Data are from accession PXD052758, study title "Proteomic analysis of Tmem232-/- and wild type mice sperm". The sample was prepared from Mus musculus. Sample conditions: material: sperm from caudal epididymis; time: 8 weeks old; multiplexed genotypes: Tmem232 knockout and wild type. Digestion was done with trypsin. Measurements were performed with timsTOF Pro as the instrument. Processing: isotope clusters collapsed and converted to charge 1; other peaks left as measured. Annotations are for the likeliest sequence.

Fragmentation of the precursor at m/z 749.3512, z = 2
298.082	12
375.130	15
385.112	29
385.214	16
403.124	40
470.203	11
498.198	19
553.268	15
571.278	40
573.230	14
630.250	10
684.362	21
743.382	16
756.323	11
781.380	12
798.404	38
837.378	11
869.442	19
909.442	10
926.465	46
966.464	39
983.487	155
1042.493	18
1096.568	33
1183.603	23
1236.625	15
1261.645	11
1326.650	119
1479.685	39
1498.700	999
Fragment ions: {"385.214": "y3", "571.278": "y5", "684.362": "y6", "798.404": "y7", "869.442": "y8", "926.465": "y9", "983.487": "y10", "1096.568": "y11", "1183.603": "y12", "553.268": "y5-H2O", "781.380": "y7-NH3", "909.442": "y9-NH3", "966.464": "y10-NH3", "1236.625": "y13-H2O"}
Putative peptide: C(cam)T(-h2o)ASLGGANLGETHK [70%] / C(cam)TAS(-h2o)LGGANLGETHK [10%]
Positional isomers that this scan does not fully resolve.
Measured neutral mass: 1496.688 Da